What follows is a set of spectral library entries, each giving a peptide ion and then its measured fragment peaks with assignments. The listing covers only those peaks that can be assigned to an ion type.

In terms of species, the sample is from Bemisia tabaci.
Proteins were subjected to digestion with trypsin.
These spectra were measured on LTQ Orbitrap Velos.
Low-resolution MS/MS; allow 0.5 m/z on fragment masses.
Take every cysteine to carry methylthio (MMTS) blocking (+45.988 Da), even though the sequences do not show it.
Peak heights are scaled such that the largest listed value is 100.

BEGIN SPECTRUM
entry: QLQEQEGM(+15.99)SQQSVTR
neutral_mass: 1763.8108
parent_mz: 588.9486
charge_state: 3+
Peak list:
462.4 = 100 [y4]
652.4 = 95 [b11++]
579.4 = 91 [b10-H2O++]
805.4 = 69 [y7]
643.5 = 57 [b11-H2O++]
736.4 = 56 [b13-H2O++]
686.9 = 51 [b12-H2O++]
480.7 = 51 [b8++]
505.3 = 46 [y9++]
756.3 = 45 [b6]
569.6 = 41 [y10++]
276.3 = 41 [y2]
633.9 = 37 [y11++]
695.9 = 35 [b12++]
813.3 = 34 [b7]
627.3 = 32 [b5]
718.4 = 31 [y6]
739.4 = 19 [b6-NH3]
499.4 = 18 [b4]
806.4 = 17 [y7 13C]
175.2 = 16 [y1]
END SPECTRUM
How sure: 90%